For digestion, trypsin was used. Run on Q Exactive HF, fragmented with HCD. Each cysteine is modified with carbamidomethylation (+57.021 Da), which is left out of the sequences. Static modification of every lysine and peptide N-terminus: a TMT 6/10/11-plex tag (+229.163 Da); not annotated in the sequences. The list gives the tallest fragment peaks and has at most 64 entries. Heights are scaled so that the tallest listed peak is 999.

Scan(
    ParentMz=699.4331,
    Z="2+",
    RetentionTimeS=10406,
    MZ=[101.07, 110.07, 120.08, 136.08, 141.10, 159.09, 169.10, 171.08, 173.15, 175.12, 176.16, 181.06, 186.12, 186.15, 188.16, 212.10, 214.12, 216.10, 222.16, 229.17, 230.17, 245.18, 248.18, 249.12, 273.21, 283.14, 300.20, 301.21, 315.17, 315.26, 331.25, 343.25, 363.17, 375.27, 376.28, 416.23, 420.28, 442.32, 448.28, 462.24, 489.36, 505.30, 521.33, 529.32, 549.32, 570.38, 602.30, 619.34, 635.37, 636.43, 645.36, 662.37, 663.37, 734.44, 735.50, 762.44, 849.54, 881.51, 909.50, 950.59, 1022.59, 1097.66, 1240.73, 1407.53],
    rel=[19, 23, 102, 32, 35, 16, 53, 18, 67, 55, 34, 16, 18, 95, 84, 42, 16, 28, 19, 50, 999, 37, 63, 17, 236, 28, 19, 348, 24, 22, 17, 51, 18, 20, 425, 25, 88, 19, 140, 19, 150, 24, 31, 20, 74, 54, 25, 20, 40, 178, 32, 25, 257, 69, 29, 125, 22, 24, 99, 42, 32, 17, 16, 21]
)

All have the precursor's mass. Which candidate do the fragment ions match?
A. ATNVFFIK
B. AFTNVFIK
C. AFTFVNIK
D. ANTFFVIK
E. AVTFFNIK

B = AFTNVFIK. Matched fragment ions of the b and y series: 9 for A, 14 for B, 10 for C, 9 for D and 7 for E.

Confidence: 0.99
Peak labels:
y1 376.28
y2 489.36
y3 636.43
y4 735.50
y5 849.54
y6 950.59
y7 1097.66
b1 301.21
b2 448.28
b3 549.32
b4 663.37
b5 762.44
b6 909.50
b7 1022.59
b4-H2O 645.36
a1 273.21
a2 420.28
a3 521.33
a4 635.37
a5 734.44
a6 881.51
internal NV-CO 186.12
internal NV 214.12
internal TN 216.10
internal FT 249.12
internal TNV 315.17
internal FTN 363.17
internal FTNV 462.24
F immonium 120.08
whole tag 230.17